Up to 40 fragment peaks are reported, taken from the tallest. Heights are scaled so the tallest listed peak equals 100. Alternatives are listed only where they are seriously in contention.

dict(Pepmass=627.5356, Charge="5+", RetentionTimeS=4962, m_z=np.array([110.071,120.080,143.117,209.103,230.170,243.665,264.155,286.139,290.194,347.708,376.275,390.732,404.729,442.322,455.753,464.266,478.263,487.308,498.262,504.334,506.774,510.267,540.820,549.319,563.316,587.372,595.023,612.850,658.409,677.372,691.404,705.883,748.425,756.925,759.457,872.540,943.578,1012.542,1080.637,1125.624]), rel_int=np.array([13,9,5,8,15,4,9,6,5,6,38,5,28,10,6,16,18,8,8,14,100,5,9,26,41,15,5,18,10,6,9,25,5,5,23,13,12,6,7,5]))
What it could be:
* (tmt)-VIHDNFGIVEGLMTTVHAITAT(ph)QK(tmt) - 95%
Formula: C131[13C]8H228N33[15N]2O42PS
Monoisotopic mass: 3132.6449 Da
Precursor mass error: -1.0 ppm
Annotation:
y1 376.275
y2 504.334
b2 442.322
b3(2+) 290.194
b4(2+) 347.708
b5(2+) 404.729
b6(2+) 478.263
b7 1012.542
b7(2+) 506.774
b8 1125.624
b8(2+) 563.316
b9(2+) 612.850
b10(2+) 677.372
b11(2+) 705.883
y2-NH3 487.308
y3-H3PO4 587.372
y4-H3PO4 658.409
y5-H3PO4 759.457
y6-H3PO4 872.540
y7-H3PO4 943.578
y8-H3PO4 1080.637
y8-H3PO4(2+) 540.820
y11-H3PO4(2+) 691.404
y12-H3PO4(2+) 756.925
b7-NH3(2+) 498.262
internal HA 209.103
internal VEG 286.139
Imm-H 110.071
Imm-F 120.080
whole tag 230.170

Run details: The sample comes from Mus musculus. Digestion: trypsin. MS/MS acquired on Orbitrap Fusion Lumos.